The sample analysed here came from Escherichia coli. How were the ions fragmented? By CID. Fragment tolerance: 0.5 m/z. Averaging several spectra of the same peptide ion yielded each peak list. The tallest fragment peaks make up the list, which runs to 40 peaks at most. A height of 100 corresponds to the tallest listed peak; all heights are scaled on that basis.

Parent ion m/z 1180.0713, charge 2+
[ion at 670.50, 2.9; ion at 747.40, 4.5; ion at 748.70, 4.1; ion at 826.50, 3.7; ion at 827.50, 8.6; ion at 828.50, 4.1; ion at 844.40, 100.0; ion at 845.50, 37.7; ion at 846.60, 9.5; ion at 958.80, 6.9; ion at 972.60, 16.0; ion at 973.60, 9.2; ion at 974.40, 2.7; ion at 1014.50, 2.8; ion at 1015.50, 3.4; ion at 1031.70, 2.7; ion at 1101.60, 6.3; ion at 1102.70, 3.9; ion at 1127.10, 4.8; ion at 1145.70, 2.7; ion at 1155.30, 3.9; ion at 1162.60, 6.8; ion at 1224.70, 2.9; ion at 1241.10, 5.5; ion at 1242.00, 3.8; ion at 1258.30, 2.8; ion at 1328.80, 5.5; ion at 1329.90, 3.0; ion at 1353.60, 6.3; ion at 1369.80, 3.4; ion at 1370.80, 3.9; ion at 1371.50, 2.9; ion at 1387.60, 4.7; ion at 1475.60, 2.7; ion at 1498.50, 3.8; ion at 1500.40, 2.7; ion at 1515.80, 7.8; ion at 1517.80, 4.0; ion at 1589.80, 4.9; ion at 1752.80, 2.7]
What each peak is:
747.40 → y6
844.40 → y7
972.60 → y8
1101.60 → y9
1328.80 → y11
1589.80 → y13
1752.80 → y14
1387.60 → b11
1515.80 → b12
826.50 → y7-H2O
827.50 → y7-NH3
1014.50 → b8-NH3
828.50 → y7-NH3 13C
845.50 → y7 13C
973.60 → y8 13C
1102.70 → y9 13C
1329.90 → y11 13C
Call: LNSEYYNFNLEKPPFNDVR
Assignment confidence: 99%
Other candidates: nothing close
Mods: none
Calculated monoisotopic mass: 2358.1281 Da
Explained intensity: 70%
Bonds covered: 7 of 18
Residues the ladder does not order: L1-Y5, N7-F8, N9-L10, P14-R19